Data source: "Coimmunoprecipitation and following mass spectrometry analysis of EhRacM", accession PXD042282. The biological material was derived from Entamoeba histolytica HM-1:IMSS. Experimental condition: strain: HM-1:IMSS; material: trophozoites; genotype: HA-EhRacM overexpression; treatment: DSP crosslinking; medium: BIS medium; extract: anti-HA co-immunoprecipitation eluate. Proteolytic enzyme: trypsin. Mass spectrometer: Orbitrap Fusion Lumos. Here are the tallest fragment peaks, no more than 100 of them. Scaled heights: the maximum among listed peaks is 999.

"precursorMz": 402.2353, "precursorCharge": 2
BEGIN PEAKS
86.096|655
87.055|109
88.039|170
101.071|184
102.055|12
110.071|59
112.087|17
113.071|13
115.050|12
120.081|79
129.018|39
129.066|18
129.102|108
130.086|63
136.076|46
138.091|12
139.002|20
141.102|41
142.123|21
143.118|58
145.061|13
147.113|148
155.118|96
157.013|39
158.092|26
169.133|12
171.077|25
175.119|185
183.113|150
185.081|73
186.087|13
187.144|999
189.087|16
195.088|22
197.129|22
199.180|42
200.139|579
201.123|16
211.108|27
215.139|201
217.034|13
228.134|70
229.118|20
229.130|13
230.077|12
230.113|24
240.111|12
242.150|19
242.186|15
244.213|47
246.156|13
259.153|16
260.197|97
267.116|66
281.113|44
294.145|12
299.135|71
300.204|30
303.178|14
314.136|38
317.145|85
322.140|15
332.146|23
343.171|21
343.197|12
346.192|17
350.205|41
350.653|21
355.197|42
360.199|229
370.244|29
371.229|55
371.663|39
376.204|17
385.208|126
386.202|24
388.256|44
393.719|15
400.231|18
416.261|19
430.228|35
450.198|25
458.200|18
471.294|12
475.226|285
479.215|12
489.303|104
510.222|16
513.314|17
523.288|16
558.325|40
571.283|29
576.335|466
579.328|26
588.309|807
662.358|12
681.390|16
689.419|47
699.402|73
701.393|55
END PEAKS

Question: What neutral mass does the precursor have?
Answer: Take the m/z, subtract 1.00728, multiply what remains by 2, and you get 802.456 Da.

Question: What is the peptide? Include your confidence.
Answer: NLSTQLK (99%)

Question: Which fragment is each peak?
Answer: imm L/I at 86.10; a1+ at 87.06; imm Q at 101.07; y1-H2O+ at 129.10; y1-NH3+ at 130.09; y1+ at 147.11; a2+ at 200.14; b2-NH3+ at 211.11; b2+ at 228.13; y2-H2O+ at 242.19; y2+ at 260.20; internal-STQ-H2O at 299.14; internal-STQ at 317.15; internal-TQL at 343.20; y3-H2O+ at 370.24; y3-NH3+ at 371.23; y3+ at 388.26; p-NH3++ at 393.72; internal-LSTQ at 430.23; y4-H2O+ at 471.29; y4+ at 489.30; y5-H2O+ at 558.33; y5+ at 576.34; y6+ at 689.42
Probable co-eluting peptide: TLIDNAR/2 at m/z 401.72, with y1+ at 175.12; b2+ at 215.14; y2+ at 246.16; y3+ at 360.20; y4+ at 475.23; y5+ at 588.31; y6+ at 701.39